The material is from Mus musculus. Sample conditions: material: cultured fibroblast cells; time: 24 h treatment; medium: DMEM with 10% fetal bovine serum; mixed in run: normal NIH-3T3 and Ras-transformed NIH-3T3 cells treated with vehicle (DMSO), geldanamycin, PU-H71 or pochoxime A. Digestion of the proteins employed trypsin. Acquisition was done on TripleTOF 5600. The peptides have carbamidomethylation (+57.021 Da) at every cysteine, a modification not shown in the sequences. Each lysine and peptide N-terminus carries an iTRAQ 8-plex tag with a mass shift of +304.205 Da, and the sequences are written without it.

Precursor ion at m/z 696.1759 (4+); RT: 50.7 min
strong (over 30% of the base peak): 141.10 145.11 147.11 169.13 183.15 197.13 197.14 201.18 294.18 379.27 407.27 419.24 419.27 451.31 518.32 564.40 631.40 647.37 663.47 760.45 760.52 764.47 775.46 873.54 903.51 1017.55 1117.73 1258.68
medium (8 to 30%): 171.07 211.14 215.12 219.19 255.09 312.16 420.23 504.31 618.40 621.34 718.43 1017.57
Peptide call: NVLSGQNLQPPVIPLFPVIK
P(correct): 99%
PTMs: only the fixed ones | Theoretical neutral mass: 2780.6778 Da | Mass error: -1.2 ppm | Matched intensity: 37% | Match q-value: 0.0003 | Protein match: Rap guanine nucleotide exchange factor 2 (Rapgef2, Q8CHG7) | Neutral mass: 2780.674 Da | Order not shown by the fragments: N1-V2, L8-Q9, P10-I13, P14-F16
Assigned peaks: y1 451.31, b2 518.32, y2 564.40, b3 631.40, y3 663.47, b4 718.43, y4 760.52, b5 775.46, b6 903.51, b7 1017.57, y7 1117.73, b9 1258.68